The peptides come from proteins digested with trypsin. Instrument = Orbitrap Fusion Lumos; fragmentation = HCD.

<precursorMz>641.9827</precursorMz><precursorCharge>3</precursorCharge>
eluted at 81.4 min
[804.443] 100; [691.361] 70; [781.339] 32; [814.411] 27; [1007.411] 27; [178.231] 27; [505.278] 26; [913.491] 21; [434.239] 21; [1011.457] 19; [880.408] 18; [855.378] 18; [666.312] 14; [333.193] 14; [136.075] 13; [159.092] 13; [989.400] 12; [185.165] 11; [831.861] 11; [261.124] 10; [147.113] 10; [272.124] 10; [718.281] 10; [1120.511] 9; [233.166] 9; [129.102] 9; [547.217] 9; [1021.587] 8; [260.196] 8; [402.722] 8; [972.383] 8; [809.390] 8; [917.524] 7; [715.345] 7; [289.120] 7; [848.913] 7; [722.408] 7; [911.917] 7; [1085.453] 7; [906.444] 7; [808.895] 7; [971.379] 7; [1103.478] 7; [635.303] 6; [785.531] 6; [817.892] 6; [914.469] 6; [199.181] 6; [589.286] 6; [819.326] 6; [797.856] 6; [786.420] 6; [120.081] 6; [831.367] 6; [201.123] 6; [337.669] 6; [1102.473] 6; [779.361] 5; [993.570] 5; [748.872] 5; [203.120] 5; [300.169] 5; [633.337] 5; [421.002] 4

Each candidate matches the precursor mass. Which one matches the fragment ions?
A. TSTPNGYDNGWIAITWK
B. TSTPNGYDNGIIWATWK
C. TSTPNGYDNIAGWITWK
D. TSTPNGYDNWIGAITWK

B. Counting the matched b and y ions gives 6 for A, 11 for B, 4 for C and 4 for D.

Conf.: 99%
Matched peaks:
129.102: y1-H2O
136.075: Imm-Y
147.113: y1
159.092: Imm-W
272.124: b3-H2O
300.169: int IW
333.193: y2
337.669: y5-NH3^2
402.722: y6^2
434.239: y3
505.278: y4
547.217: int PNGYD
691.361: y5
786.420: y6-H2O
804.443: y6
808.895: y14-H2O^2
809.390: y14-NH3^2
817.892: y14^2
819.326: b8-NH3
917.524: y7
989.400: b10-H2O
1007.411: b10
1102.473: b11-H2O
1103.478: b11-NH3
1120.511: b11